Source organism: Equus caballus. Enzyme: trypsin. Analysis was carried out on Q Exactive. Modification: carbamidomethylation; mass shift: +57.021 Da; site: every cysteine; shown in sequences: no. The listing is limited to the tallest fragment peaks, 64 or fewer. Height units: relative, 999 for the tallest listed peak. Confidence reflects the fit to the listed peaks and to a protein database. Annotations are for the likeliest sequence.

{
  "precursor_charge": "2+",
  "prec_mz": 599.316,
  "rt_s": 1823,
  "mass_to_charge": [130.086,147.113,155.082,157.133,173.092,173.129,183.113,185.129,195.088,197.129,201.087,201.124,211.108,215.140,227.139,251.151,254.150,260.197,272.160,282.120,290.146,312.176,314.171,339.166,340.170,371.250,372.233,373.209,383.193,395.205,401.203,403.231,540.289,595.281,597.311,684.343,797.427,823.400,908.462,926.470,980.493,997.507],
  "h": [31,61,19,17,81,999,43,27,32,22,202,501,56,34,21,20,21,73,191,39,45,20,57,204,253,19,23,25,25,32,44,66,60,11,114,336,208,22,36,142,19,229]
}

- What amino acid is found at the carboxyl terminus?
  It is arginine (R).

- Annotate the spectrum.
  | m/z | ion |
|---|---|
| 290.146 | y2 +DR |
| 403.231 | y3 +L |
| 540.289 | y4 +H |
| 597.311 | y5 +G |
| 684.343 | y6 +S |
| 797.427 | y7 +L |
| 926.470 | y8 +E |
| 997.507 | y9 +A |
| 201.124 | b2 +SL |
| 272.160 | b3 +A |
| 401.203 | b4 +E |
| 908.462 | y8-H2O |
| 183.113 | b2-H2O |
| 254.150 | b3-H2O |
| 383.193 | b4-H2O |
| 173.129 | a2 |
| 373.209 | a4 |
| 157.133 | internal LA-CO |
| 173.092 | internal AE-CO |
| 185.129 | internal LA |
| 195.088 | internal GH |
| 201.087 | internal AE |
| 251.151 | internal HL |
| 282.120 | internal SGH |
| 314.171 | internal LAE |
| 395.205 | internal LSGH |

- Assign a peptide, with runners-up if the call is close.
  {"SLAELSGHLDR": "99%"}

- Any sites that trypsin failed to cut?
  The peptide contains none.

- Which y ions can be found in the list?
  y2, y3, y4, y5, y6, y7, y8 and y9.

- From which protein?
  Apolipoprotein A-IV (APOA4, F6RZ27), residues 291 to 301.

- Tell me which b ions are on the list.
  b2, b3 and b4.